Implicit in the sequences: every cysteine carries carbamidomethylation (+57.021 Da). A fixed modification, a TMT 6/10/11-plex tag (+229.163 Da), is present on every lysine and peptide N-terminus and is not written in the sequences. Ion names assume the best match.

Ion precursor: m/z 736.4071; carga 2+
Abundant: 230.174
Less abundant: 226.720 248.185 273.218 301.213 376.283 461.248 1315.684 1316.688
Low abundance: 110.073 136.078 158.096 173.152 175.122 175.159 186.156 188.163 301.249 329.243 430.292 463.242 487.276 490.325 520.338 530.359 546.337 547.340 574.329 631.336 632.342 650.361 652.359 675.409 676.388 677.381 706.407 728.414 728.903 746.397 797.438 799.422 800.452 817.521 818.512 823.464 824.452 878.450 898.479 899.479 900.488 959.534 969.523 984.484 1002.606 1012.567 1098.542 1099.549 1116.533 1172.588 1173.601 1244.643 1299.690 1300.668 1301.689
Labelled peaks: 376.28 = y1 +K, 490.33 = y2 +N, 650.36 = y3 +C, 797.44 = y4 +F, 898.48 = y5 +T, 301.21 = b1 +A, 461.25 = b2 +C, 574.33 = b3 +I, 632.34 = y3-H2O, 273.22 = a1, 546.34 = a3, 230.17 = tag ion, 899.48 = y5 M+1
Proposed peptide: ACITFCNK - 99%
Elemental formula: C58[13C]8H108N14[15N]2O17S2
Theoretical neutral mass: 1470.7729 Da
Precursor error: +18.2 ppm
Bonds covered: 7 of 7
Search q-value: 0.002
From protein: Gibberellin-regulated protein 4 (GASA4, P46690)
Protein positions: 64-71
Order not fixed by the main ion series: none

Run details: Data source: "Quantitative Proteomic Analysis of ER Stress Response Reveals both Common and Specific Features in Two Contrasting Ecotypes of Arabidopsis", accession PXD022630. The sample analysed here came from Arabidopsis thaliana. Sample details: material: whole seedlings. The proteins were cleaved with trypsin. Instrument: Q Exactive, HCD.